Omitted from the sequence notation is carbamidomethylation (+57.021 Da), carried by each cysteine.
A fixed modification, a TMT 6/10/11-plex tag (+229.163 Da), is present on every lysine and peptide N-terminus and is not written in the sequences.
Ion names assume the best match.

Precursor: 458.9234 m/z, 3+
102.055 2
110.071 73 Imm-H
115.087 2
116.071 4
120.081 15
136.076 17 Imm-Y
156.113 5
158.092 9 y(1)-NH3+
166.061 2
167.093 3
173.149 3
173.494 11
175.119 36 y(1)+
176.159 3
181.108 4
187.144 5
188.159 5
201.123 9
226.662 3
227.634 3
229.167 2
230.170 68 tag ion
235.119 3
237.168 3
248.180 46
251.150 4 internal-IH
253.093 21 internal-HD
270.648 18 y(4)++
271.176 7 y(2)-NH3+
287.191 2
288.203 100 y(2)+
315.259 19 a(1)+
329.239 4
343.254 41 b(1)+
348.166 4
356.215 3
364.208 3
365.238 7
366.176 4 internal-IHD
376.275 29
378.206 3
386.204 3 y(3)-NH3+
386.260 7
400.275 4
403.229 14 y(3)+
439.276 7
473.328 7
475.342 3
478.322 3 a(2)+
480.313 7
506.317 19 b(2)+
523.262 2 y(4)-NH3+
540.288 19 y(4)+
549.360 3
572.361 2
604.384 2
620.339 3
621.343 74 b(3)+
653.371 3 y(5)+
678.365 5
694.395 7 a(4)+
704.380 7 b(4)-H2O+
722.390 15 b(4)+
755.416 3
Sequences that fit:
#1 IYDTIHDIR	confident, 99%
Modifications: only the fixed ones
Molecular formula: C59[13C]4H100N15[15N]O18
Precursor mass error: -1.6 ppm
Explained intensity: 70%
Bond coverage: 8 of 8
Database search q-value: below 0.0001
Precursor neutral mass: 1373.748 Da

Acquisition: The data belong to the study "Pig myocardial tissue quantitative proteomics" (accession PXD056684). organism=Sus scrofa domesticus. Sample conditions: strain: Large White; material: myocardial tissue. The sample was digested using trypsin. The mass spectrometer used was Orbitrap Fusion, with HCD as the fragmentation method.